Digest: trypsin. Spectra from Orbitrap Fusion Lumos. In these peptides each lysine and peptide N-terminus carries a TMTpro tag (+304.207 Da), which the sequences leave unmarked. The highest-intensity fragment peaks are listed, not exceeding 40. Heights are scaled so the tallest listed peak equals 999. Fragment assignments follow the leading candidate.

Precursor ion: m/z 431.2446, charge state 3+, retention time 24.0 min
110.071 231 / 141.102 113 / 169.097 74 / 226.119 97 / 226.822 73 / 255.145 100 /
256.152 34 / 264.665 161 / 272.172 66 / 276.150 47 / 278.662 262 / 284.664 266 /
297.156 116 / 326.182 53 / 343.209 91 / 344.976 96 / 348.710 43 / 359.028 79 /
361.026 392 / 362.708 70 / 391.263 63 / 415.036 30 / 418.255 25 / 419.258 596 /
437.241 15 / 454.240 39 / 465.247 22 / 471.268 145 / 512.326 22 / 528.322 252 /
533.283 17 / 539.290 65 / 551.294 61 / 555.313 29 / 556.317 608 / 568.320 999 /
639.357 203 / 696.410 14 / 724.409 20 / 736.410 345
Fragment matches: 272.17: y_2+ | 343.21: y_3+ | 471.27: y_4+ | 568.32: y_5+ | 284.66: y_5++ | 639.36: y_6+ | 736.41: y_7+ | 437.24: y_8++ | 419.26: b_1+ | 556.32: b_2+ | 278.66: b_2++ | 724.41: b_4+ | 362.71: b_4++ | 255.15: y_2-NH3+ | 326.18: y_3-NH3+ | 454.24: y_4-NH3+ | 551.29: y_5-NH3+ | 276.15: y_5-NH3++ | 539.29: b_2-NH3+ | 391.26: a_1+ | 528.32: a_2+ | 696.41: a_4+ | 141.10: int PA-CO | 169.10: int PA | 226.12: int PQ | 297.16: int APQ | 465.25: int PAPQA | 110.07: Imm-H
Best candidate: NHPAPQAPR
Assignment confidence: 0.99
Formula: C50[13C]7H91N17[15N]2O15
Precursor mass error: +0.2 ppm
Observed mass: 1290.712 Da
Residues the ladder does not order: P8-R9